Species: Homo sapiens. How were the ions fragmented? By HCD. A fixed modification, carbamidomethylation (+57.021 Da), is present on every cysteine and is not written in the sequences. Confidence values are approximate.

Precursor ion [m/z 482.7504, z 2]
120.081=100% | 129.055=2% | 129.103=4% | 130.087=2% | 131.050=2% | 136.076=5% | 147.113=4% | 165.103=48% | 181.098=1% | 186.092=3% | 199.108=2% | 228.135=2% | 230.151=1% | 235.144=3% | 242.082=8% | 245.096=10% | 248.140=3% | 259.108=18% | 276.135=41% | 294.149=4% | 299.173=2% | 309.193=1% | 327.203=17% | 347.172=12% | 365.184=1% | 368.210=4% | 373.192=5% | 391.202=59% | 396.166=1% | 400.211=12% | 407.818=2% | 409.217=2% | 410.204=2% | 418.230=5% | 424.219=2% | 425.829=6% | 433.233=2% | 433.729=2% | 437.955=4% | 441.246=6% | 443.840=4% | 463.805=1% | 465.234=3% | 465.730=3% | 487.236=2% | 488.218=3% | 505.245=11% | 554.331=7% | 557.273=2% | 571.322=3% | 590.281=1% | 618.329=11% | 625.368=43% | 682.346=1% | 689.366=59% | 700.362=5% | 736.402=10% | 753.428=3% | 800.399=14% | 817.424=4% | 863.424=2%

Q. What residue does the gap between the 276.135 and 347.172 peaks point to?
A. The residue mass of alanine (A) is 71.037, which matches the gap of 71.037.

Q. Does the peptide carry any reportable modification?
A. Yes. The peptide carries the following: oxidation on M7.

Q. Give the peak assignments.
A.
- 147.113: y1 +K
- 294.149: y2 +M[+15.9949]
- 391.202: y3 +P
- 505.245: y4 +N
- 618.329: y5 +L
- 689.366: y6 +A
- 817.424: y7 +Q
- 409.217: y7++
- 276.135: b2 +FQ
- 347.172: b3 +A
- 129.103: y1-H2O
- 130.087: y1-NH3
- 230.151: y2-CH4SO
- 327.203: y3-CH4SO
- 373.192: y3-H2O
- 441.246: y4-CH4SO
- 487.236: y4-H2O
- 488.218: y4-NH3
- 554.331: y5-CH4SO
- 625.368: y6-CH4SO
- 753.428: y7-CH4SO
- 800.399: y7-NH3
- 259.108: b2-NH3
- 557.273: b5-NH3
- 248.140: a2
- 228.135: internal LN
- 245.096: internal PM[+15.9949]
- 299.173: internal ALN
- 120.081: imm F

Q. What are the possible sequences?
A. FQALNPM[+15.9949]K
Confidence: 99%